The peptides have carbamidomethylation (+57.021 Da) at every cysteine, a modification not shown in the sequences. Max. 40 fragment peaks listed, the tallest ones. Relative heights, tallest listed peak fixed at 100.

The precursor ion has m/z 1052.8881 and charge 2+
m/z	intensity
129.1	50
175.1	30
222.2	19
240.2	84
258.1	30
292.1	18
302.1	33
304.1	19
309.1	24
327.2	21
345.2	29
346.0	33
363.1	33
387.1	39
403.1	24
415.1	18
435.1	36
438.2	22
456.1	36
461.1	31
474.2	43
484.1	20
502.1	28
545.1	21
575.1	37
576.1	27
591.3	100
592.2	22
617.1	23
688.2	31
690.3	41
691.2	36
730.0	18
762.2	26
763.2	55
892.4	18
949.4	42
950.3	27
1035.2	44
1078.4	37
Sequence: EKS[+79.9663]EENDDEGEGDGVMER
Certainty: 99%
Calculated monoisotopic mass: 2103.7576 Da
Intensity explained: 38%
Precursor neutral mass: 2103.762 Da
Annotation:
* 175.1 = y(1)+
* 240.2 = b(2)-H2O+
* 258.1 = b(2)+
* 304.1 = y(2)+
* 327.2 = b(3)-H3PO4+
* 435.1 = y(3)+
* 456.1 = b(4)-H3PO4+
* 591.3 = y(5)+
* 592.2 = y(5)+ iso1
* 892.4 = y(8)+
* 949.4 = y(9)+
* 950.3 = y(9)+ iso1
* 1078.4 = y(10)+

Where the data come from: The origin of the sample is Plasmodium berghei anka. The sample: strain: ANKA. Fragment m/z values are accurate only to about 0.5.